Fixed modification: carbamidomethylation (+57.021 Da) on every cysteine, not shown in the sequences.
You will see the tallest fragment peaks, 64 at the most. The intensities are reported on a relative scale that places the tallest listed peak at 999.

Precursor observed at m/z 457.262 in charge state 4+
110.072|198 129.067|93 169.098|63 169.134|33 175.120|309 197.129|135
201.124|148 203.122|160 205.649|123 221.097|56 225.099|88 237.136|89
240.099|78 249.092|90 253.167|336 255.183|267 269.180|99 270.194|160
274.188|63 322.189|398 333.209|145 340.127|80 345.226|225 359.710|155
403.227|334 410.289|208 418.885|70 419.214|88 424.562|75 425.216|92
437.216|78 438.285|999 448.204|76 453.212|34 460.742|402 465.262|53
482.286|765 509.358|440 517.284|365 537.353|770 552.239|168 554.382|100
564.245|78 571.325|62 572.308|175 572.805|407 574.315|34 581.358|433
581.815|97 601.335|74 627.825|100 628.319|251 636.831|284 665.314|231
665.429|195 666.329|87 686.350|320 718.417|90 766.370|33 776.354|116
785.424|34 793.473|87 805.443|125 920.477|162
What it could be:
1. LRPAVQQLDSHVHAVR (0.99)
Mods: none; Theoretical neutral mass: 1825.0071 Da; Bonds covered: 13 of 15; Protein match: SNARE-associated protein Snapin (SNAPIN, O95295); Residues: 33-48; Taxon: Homo sapiens; Measured neutral mass: 1825.019 Da; Residues whose order the peaks leave open: L1-R2, P3-A4
Ion assignments:
m/z 438.285: b4
m/z 537.353: b5
m/z 482.286: y4
m/z 509.358: a5
m/z 581.358: y5
m/z 572.805: y10-NH3++
m/z 460.742: y8++
m/z 517.284: y9++
m/z 253.167: b2-NH3
m/z 403.227: y7++
m/z 175.120: y1
m/z 636.831: y11-NH3++
m/z 345.226: y3
m/z 410.289: a4
m/z 110.072: immonium H
m/z 572.308: y10-H2O++
m/z 920.477: y8
m/z 270.194: b2
m/z 359.710: y6++
m/z 333.209: b6++
m/z 805.443: y7
m/z 269.180: b5++
m/z 718.417: y6
m/z 237.136: int HV
m/z 225.099: int SH
m/z 793.473: b7
m/z 340.127: int DSH
m/z 274.188: y2
m/z 169.098: int PA
m/z 465.262: y4-NH3
m/z 453.212: int LDSH

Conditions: This sample is of Homo sapiens origin. The peptide ions were fragmented by HCD.